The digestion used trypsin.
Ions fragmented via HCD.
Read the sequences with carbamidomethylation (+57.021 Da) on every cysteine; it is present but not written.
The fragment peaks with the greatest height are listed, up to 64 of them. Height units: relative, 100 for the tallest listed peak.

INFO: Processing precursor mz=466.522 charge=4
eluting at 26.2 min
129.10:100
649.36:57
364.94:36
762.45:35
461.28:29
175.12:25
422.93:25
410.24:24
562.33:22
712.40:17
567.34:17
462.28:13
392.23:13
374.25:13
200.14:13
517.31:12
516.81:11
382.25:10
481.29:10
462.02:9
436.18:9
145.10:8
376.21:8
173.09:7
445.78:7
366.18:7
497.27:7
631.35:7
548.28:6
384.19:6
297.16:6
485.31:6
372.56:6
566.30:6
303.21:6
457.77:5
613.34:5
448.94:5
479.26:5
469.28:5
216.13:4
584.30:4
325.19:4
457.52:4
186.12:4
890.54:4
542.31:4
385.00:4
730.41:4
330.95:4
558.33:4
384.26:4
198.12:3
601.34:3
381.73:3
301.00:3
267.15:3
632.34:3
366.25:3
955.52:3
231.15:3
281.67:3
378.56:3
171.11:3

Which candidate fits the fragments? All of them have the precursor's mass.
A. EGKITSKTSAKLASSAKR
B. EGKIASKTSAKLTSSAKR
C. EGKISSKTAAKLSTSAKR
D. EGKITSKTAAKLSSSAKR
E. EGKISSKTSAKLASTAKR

Choice C (EGKISSKTAAKLSTSAKR). Tally of matched b and y ions: 6 for A, 13 for B, 18 for C, 9 for D and 10 for E.

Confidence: 0.99
Fragment assignments: y6+ = 649.36; y7+ = 762.45; y4+ = 461.28; y1+ = 175.12; b4-H2O+ = 410.24; y5+ = 562.33; b7-H2O+ = 712.40; y11++ = 567.34; y3+ = 374.25; int. AK = 200.14; y10++ isotope = 517.31; y10++ = 516.81; y9++ = 481.29; parent-H2O++++ = 462.02; int. TA-CO = 145.10; int. TA = 173.09; y8++ = 445.78; y6-H2O+ = 631.35; b3-H2O+ = 297.16; y2+ = 303.21; int. SK = 216.13; b6-H2O+ = 584.30; y6++ = 325.19; int. GK = 186.12; y8+ = 890.54; b11-H2O++ = 542.31; b7+ = 730.41; y11-H2O++ = 558.33; int. AAKL = 384.26; int. SK-H2O = 198.12; y7++ = 381.73; y6-NH3+ = 632.34; b10-H2O+ = 955.52; y4++ = 231.15; y5++ = 281.67; y11+++ = 378.56